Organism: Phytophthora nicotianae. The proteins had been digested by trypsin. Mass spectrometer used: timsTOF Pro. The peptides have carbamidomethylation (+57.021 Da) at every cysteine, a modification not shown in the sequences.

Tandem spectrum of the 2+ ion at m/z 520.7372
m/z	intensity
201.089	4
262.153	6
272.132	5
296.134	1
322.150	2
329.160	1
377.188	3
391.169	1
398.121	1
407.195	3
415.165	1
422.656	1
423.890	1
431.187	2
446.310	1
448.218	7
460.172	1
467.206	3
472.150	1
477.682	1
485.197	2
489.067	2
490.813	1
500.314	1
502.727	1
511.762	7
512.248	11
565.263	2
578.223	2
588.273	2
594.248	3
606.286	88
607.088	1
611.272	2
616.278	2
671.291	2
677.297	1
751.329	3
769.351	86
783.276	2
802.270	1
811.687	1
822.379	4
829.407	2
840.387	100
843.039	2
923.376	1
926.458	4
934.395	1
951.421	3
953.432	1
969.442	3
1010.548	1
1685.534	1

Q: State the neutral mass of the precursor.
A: A neutral mass of 1039.460 Da follows from (m/z − 1.00728) × 2.

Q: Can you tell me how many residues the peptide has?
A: Peptide length = 10 residues.

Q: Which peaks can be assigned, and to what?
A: {"262.153": "y2", "448.218": "y4", "606.286": "y6", "769.351": "y7", "840.387": "y8", "969.442": "y9", "201.089": "b2", "431.187": "y4-NH3", "588.273": "y6-H2O", "751.329": "y7-H2O", "822.379": "y8-H2O", "951.421": "y9-H2O"}

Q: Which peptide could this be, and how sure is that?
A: AEAYSAADSR (high)

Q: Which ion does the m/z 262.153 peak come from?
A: m/z 262.153 corresponds to y2, i.e. the last 2 residues (SR), charge 1+.